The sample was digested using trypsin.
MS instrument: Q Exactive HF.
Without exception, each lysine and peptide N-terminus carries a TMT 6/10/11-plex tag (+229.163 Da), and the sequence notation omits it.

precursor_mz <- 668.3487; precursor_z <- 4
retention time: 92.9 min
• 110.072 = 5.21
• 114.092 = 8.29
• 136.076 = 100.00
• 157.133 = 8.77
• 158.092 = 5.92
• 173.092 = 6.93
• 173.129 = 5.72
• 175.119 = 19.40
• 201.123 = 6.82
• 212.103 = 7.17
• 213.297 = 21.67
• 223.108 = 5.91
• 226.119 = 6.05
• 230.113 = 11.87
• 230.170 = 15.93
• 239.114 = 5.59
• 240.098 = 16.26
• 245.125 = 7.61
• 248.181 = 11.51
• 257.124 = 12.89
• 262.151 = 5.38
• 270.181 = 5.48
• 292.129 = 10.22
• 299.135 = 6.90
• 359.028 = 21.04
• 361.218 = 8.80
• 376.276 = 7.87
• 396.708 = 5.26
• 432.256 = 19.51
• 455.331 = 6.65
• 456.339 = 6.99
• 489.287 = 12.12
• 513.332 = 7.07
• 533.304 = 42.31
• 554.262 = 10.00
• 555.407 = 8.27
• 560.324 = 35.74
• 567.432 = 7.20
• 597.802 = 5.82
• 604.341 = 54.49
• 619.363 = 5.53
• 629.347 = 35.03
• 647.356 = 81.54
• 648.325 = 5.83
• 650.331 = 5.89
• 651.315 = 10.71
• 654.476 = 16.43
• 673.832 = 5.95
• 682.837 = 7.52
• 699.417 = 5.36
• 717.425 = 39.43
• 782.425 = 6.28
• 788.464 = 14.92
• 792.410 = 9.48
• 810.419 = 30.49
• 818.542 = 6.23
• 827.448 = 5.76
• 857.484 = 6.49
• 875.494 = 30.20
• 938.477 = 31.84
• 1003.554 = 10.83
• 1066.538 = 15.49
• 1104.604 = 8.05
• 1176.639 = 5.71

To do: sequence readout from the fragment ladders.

The neutral mass of the precursor (m/z 668.3487, 4+) is 2669.366 Da.

Starting from water plus a proton (19.018), the y series reads from the C-terminus:
y1 175.119: +156.101 = R
y2 262.151: +87.032 = S
y3 361.218: +99.067 = V
y4 432.256: +71.038 = A
y5 533.304: +101.048 = T
y6 604.341: +71.037 = A
y7 717.425: +113.084 = L/I
y8 788.464: +71.039 = A
y9 875.494: +87.030 = S
y10 1003.554: +128.060 = Q
y11 1104.604: +101.050 = T
Gap from the last y ion to MH+: 1565.77 = a gap, not read here

From a start of one proton (1.007), the b ions read from the N-terminal end:
b? 489.287: +488.280 = perhaps C + R, or M + Q, after taking off the terminal +229.16 (order unknown)
b? 560.324: +71.037 = A
b? 647.356: +87.032 = S
b? 810.419: +163.063 = Y
b? 938.477: +128.058 = Q
b? 1066.538: +128.061 = Q

From b 1066.538, y 1104.604 and the neutral mass: 500.24 = a gap, not read here

From these steps alone: [gap 488.280]ASYQQ[gap 500.24]TQSALATAVSR. L is written for L/I.

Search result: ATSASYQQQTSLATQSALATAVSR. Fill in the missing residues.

488.280 Da is [TMT6plex]-ATS, whose residues add up to 488.280.
500.24 Da is QTSLA, whose residues add up to 500.259.
Peptide mass: 2669.382 Da (calculated).

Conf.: 99%
Peak identities:
136.076  imm Y
158.092  y(1)-NH3
173.092  int(AT)
173.129  int(SL-CO)
175.119  y(1)
201.123  int(SL)
212.103  int(QT-H2O)
230.113  int(QT)
230.170  whole tag
245.125  y(2)-NH3
257.124  int(QQ)
262.151  y(2)
292.129  int(YQ)
361.218  y(3)
432.256  y(4)
489.287  b(3)
533.304  y(5)
560.324  b(4)
604.341  y(6)
619.363  a(5)
629.347  b(5)-H2O
647.356  b(5)
699.417  y(7)-H2O
717.425  y(7)
782.425  a(6)
788.464  y(8)
792.410  b(6)-H2O
810.419  b(6)
857.484  y(9)-H2O
875.494  y(9)
938.477  b(7)
1003.554  y(10)
1066.538  b(8)
1104.604  y(11)